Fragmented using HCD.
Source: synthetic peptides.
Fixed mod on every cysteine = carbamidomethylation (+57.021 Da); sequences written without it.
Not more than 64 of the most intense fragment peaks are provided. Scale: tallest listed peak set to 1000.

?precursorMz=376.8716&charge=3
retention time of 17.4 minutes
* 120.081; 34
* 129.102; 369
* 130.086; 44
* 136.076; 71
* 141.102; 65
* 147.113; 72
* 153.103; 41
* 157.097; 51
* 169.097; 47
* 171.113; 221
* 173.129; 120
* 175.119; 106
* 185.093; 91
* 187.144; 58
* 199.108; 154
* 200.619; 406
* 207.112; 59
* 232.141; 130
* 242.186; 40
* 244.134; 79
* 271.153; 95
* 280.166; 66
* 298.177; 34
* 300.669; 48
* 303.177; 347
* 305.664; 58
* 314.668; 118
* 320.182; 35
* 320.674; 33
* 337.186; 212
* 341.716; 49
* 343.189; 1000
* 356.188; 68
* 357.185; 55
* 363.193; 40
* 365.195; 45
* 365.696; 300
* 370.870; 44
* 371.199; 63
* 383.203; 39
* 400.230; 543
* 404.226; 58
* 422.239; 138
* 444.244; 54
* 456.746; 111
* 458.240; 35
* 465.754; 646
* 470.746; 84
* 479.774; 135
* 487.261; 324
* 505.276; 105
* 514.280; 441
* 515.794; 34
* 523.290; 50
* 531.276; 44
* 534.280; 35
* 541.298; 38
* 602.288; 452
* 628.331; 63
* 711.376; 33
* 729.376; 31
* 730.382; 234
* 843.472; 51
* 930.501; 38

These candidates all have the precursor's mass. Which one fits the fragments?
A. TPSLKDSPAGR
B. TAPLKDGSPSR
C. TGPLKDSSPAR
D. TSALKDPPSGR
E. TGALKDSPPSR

Option A.

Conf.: confident
Ions assigned: [(343.189, "y10^3"), (465.754, "y9^2"), (400.230, "y4"), (602.288, "y6"), (514.280, "y10^2"), (200.619, "y4^2"), (303.177, "y3"), (487.261, "y5"), (365.696, "y7^2"), (730.382, "y7"), (171.113, "a2"), (199.108, "b2"), (422.239, "y8^2"), (232.141, "y2"), (456.746, "y9-H2O^2"), (175.119, "y1"), (505.276, "y10-H2O^2"), (185.093, "int. PS"), (244.134, "y5^2"), (356.188, "b7-H2O^2"), (280.166, "int. PSL-H2O"), (141.102, "int. PA-CO"), (371.199, "parent-NH3^3"), (628.331, "int. PSLKDS"), (357.185, "y7-NH3^2"), (444.244, "int. SLKD"), (843.472, "y8"), (157.097, "int. PS-CO"), (169.097, "int. PA"), (365.195, "b7^2"), (370.870, "parent-H2O^3"), (242.186, "int. LK"), (383.203, "y4-NH3"), (541.298, "int. PSLKD"), (930.501, "y9"), (298.177, "int. PSL"), (729.376, "b7")]